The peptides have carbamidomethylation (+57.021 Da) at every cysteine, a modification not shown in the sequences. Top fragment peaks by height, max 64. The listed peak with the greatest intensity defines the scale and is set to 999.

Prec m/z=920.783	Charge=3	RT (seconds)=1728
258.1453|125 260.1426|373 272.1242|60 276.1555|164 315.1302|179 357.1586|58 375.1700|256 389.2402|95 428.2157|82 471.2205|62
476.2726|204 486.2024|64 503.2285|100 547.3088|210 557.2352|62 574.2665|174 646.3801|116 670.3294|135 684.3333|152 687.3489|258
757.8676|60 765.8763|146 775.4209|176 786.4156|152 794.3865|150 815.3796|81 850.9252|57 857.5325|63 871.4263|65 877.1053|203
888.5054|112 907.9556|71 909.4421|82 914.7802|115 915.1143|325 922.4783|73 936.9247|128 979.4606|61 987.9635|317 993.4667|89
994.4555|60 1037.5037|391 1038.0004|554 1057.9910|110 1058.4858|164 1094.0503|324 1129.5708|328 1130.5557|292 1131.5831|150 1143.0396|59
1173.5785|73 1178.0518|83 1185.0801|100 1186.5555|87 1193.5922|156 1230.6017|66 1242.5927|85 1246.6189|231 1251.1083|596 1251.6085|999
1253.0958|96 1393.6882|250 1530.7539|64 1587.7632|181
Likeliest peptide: MKDQAIVCNIGHFDNEIEVASLEK
Assignment confidence: 99%
Modified residues: only the fixed ones
Molecular formula: C118H190N32O40S2
Matched intensity: 92%
Bonds covered: 21 of 23
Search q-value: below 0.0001
Protein: Adenosylhomocysteinase (ahcY, Q1CY84)
Species: Myxococcus xanthus
Observed mass: 2759.327 Da
Order not shown by the fragments: N15-E16, E23-K24
Explained peaks: y22++ 13C 1251.6085, y22++ 1251.1083, y18++ 13C 1038.0004, y18++ 1037.5037, b2 260.1426, y20++ 1129.5708, parent-NH3+++ 915.1143, y19++ 1094.0503, y17++ 987.9635, b6 687.3489, b3 375.1700, y12 1393.6882, y11 1246.6189, y5 547.3088, y4 476.2726, y23+++ 877.1053, y14 1587.7632, internal-DQA 315.1302, y7 775.4209, b5 574.2665, y2 276.1555, b18++ 13C 1058.4858, y21++ 1193.5922, b12++ 684.3333, b7 786.4156, y10 1131.5831, y14++ 794.3865, y13++ 765.8763, b6-NH3 670.3294, b16++ 936.9247, y2-H2O 258.1453, y6 646.3801, parent-H2O+++ 914.7802, y8 888.5054, b18++ 1057.9910, y21-NH3++ 1185.0801, b4 503.2285, y3 389.2402, b17++ 993.4667, b21++ 1186.5555, y22-NH3++ 1242.5927, b21-NH3++ 1178.0518, internal-DQAI 428.2157, b14++ 815.3796, b10 1173.5785, y16++ 907.9556, b11 1230.6017, y13 1530.7539, b4-NH3 486.2024, b5-NH3 557.2352, y17-NH3++ 979.4606, b13++ 757.8676, b20++ 1143.0396, b3-H2O 357.1586, y15++ 850.9252

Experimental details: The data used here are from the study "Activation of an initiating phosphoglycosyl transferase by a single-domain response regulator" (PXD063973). Source organism: Myxococcus xanthus DK 1622. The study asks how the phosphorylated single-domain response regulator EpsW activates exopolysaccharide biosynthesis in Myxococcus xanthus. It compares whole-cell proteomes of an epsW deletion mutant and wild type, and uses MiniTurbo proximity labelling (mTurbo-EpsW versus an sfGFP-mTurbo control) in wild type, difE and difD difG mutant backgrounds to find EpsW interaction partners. Sample conditions: strain: DK1622 background; material: cells. The peptides come from proteins digested with trypsin. Tandem mass spectra were obtained on Orbitrap Exploris 480 by means of HCD fragmentation.